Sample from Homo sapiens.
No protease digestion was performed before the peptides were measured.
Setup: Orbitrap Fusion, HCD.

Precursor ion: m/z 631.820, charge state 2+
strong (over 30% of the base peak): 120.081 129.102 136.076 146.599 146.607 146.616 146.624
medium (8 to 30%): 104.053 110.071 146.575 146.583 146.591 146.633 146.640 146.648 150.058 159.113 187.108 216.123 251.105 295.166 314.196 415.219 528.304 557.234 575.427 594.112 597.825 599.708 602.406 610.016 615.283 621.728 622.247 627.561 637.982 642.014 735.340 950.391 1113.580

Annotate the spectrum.
y1 +M at 150.06; y2 +T at 251.11; y6 at 622.25; y7 +I at 735.34; b2 +SV at 187.11; b4 +ID at 415.22; b5 +I at 528.30; b11 at 1113.58; a2 at 159.11; imm(M) at 104.05

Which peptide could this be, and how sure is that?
{"SVIDIINGEATM": 0.99}

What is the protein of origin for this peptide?
COP9 signalosome complex subunit 6 (COPS6, Q7L5N1), residues 170 to 181.

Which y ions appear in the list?
y1, y2, y6 and y7.